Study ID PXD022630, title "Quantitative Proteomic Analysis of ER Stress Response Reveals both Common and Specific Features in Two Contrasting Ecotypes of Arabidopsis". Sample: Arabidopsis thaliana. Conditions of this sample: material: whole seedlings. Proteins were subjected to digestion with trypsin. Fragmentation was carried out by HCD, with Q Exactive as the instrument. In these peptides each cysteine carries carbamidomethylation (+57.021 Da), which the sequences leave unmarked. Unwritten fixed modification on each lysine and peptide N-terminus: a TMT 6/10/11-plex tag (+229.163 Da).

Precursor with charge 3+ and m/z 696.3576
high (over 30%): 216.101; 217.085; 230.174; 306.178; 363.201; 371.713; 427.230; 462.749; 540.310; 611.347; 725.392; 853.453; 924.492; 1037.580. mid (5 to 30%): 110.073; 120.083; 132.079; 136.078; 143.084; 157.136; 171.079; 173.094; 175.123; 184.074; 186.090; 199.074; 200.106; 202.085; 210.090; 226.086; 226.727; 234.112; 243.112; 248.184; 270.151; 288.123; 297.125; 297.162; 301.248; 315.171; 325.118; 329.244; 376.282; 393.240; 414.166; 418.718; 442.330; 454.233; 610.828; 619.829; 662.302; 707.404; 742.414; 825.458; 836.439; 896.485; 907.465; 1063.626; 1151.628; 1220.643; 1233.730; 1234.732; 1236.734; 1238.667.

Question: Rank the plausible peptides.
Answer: YFANQALNSIDGSTAAQS
Estimated confidence: 99%

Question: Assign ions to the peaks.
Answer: 120.08 immonium F | 136.08 immonium Y | 143.08 int(AA) | 173.09 int(TA) | 184.07 int(NS-H2O) | 186.09 int(AN) | 200.11 int(QA) | 202.09 int(NS) | 216.10 y2-H2O | 217.09 y2-NH3 | 230.17 cleaved tag | 234.11 y2 | 243.11 int(NQ) | 288.12 y3-NH3 | 297.16 int(LNS-H2O) | 315.17 int(LNS) | 393.24 b1 | 427.23 int(NQAL) | 540.31 b2 | 611.35 b3 | 725.39 b4 | 825.46 a5 | 853.45 b5 | 896.49 a6 | 907.47 b6-NH3 | 924.49 b6 | 1037.58 b7 | 1151.63 b8 | 1220.64 b9-H2O | 1238.67 b9

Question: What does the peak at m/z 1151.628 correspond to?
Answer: m/z 1151.628 = b8; the first 8 residues (YFANQALN), charge 1+.

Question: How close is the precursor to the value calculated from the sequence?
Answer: The mass error is +16.3 ppm, as the calculated m/z is 696.3463.

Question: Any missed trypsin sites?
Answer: Missed cleavages: none.